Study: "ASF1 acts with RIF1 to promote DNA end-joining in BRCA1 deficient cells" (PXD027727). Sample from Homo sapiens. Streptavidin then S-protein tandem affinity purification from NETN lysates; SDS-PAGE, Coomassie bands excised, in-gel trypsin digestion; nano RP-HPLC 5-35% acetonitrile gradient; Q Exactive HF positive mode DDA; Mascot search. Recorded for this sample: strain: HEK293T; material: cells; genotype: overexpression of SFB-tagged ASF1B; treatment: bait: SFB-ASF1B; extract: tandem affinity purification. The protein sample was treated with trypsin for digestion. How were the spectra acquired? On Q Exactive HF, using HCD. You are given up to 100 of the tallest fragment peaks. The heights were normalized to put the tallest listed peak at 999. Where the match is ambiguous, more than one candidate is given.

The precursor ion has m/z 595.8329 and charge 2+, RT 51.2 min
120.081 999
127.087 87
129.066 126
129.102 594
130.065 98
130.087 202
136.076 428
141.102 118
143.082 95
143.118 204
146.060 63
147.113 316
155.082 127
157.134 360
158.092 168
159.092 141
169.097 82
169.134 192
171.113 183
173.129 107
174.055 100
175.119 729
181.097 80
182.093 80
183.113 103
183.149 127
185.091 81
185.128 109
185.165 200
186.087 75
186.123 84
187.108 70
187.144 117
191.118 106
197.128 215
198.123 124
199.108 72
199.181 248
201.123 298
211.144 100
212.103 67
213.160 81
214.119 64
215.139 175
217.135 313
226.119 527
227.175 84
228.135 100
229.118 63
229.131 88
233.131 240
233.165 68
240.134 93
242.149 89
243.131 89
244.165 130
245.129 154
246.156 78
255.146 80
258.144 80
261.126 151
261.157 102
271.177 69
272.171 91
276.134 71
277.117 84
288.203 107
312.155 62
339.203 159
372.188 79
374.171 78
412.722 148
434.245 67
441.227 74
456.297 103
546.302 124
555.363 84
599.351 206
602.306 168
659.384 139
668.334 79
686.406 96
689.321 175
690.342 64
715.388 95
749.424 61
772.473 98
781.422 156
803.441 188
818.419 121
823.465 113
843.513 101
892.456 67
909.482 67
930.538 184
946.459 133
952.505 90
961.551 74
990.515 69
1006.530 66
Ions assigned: y1 at 175.119; y5 at 546.302; y6 at 659.384; y7 at 772.473; y8 at 843.513; y9 at 930.538; b2 at 261.126; b8 at 803.441; y1-NH3 at 158.092; b2-CH4SO at 197.128; a2 at 233.131
Possible sequences:
1. M(ox)LSALLTGVNR: good
Modified residues: oxidation on M1
Molecular formula: C50H91N15O16S
Error: +2.0 ppm
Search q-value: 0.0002
Protein's organism: Homo sapiens
Precursor neutral mass: 1189.651 Da
Order not shown by the fragments: M1-L2, T7-G8, V9-N10